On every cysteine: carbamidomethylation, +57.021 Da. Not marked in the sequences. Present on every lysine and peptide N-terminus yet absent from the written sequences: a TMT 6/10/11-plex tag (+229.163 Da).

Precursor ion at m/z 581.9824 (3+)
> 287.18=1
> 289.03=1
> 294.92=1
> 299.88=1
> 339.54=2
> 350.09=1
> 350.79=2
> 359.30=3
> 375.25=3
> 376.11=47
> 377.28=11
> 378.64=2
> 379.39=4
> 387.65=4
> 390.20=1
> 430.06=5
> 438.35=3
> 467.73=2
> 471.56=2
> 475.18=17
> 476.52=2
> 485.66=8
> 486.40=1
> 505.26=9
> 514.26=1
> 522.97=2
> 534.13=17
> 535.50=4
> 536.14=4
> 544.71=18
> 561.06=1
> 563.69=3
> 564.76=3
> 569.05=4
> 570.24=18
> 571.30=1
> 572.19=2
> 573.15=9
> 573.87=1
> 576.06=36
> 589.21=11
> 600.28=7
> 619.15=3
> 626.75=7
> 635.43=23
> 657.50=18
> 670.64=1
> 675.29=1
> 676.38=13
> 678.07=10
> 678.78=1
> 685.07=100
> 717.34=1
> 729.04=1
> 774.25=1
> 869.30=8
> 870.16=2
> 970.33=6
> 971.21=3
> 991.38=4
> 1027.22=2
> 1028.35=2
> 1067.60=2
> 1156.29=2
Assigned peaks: 376.11 = y1 +K, 475.18 = y2 +V, 589.21 = y3 +N, 387.65 = y5²⁺ +GQ, 438.35 = y6²⁺ +T, 563.69 = y8²⁺ +SY, 619.15 = b3 +PYE, 869.30 = b5 +SY, 970.33 = b6 +T, 485.66 = b6²⁺, 635.43 = b9²⁺ +GQN, 685.07 = b10²⁺ +V, 572.19 = y3-NH3, 378.64 = y5-H2O²⁺, 476.52 = b6-H2O²⁺, 505.26 = b7-H2O²⁺, 569.05 = b8-H2O²⁺, 576.06 = precursor-H2O³⁺, 377.28 = y1 isotope, 870.16 = b5 isotope, 971.21 = b6 isotope
Top candidate: PYESYTGQNVK
Certainty: secure
Precursor error: +0.5 ppm | Bond coverage: 6 of 10 | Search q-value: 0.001 | Observed mass: 1742.925 Da | Residues whose order the peaks leave open: P1-E3, S4-Y5, G7-Q8

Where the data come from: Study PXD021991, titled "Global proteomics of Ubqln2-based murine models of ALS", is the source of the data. The study covers Homo sapiens and Mus musculus. Sample conditions: material: hippocampus; tmt channels: Ubqln2 knockout and wild type littermates mixed; method: TMT10-plex SPS-MS3, Orbitrap Fusion; fraction: 6. Proteins were cut into peptides with trypsin. Frag. method: CID. Low-resolution MS/MS; allow 0.5 m/z on fragment masses.